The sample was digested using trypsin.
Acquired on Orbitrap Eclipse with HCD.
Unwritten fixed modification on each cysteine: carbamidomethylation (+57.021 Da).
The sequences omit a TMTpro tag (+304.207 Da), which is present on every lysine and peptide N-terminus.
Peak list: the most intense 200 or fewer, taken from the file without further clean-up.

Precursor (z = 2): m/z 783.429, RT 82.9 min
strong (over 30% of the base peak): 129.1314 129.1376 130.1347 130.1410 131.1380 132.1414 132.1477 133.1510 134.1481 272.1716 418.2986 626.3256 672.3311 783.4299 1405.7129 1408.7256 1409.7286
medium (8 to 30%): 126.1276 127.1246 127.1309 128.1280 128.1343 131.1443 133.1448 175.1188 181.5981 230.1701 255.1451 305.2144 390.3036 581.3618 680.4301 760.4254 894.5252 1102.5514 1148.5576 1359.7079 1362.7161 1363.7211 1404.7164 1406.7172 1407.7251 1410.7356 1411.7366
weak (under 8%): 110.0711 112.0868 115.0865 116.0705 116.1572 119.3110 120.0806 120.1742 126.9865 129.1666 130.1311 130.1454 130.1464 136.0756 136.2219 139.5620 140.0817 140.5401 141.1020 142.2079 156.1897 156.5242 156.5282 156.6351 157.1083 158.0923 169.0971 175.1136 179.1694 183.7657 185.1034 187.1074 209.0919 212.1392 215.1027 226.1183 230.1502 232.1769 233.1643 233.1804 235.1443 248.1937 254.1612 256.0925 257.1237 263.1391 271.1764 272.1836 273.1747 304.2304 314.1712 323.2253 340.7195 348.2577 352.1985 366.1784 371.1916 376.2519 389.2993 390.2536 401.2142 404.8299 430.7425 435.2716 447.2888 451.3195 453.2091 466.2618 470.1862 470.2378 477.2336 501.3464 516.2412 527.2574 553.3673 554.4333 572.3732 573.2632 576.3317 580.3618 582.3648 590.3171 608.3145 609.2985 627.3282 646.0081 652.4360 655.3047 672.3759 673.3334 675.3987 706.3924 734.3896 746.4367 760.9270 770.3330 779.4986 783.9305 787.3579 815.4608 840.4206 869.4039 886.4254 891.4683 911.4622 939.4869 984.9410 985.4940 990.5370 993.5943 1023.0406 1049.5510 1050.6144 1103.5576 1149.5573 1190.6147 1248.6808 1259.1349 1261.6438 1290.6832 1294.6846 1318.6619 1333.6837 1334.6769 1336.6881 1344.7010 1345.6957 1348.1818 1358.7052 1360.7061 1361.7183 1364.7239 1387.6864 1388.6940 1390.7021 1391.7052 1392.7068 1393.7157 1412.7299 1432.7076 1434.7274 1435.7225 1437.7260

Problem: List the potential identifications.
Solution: IYVVDVGS(+27.99)EPR, probability 0.90

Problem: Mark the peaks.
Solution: y(2)+ 272.1716 | y(6)+ 672.3311 | tag reporter 130.1347 | prec++ 783.4299 | tag reporter 130.1410 | tag reporter 131.1380 | tag reporter 129.1376 | tag reporter 132.1414 | tag reporter 129.1314 | tag reporter 133.1510 | tag reporter 134.1481 | b(1)+ 418.2986 | tag reporter 132.1477 | tag reporter 133.1448 | y(2)-NH3+ 255.1451 | tag reporter 131.1443 | b(5)+ 894.5252 | tag reporter 128.1343 | b(2)+ 581.3618 | cleaved tag 305.2144 | y(1)+ 175.1188 | tag reporter 127.1246 | a(1)+ 390.3036 | tag reporter 127.1309 | tag reporter 128.1280 | b(3)+ 680.4301 | tag reporter 126.1276 | y(10)+ 1148.5576 | b(4)+ 779.4986 | y(7)+ 787.3579 | prec++ M+1 783.9305 | y(6)+ M+1 673.3334 | internal YVVD 477.2336 | y(8)+ 886.4254 | y(9)+ 985.4940 | y(1)-NH3+ 158.0923 | immonium Y 136.0756 | y(5)+ 573.2632 | b(6)+ 993.5943 | a(2)+ 553.3673 | y(2)-H2O+ 254.1612 | y(7)-NH3+ 770.3330 | internal VD 215.1027 | a(3)+ 652.4360 | internal YV-CO 235.1443 | internal YV 263.1391 | b(9)+ 1294.6846 | internal VVD 314.1712 | y(6)-NH3+ 655.3047 | y(10)+ M+1 1149.5573 | immonium R-NH3 112.0868 | tag reporter 130.1311 | b(7)+ 1050.6144 | y(2)+ M+1 273.1747 | y(8)-NH3+ 869.4039 | internal VD-CO 187.1074 | y(3)+ 401.2142 | internal VDVG 371.1916 | tag reporter 130.1464 | y(1)-H2O+ 157.1083 | y(4)+ 516.2412 | b(2)+ M+1 582.3648 | tag reporter 130.1454

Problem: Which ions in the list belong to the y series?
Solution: y1, y2, y3, y4, y5, y6, y7, y8, y9 and y10.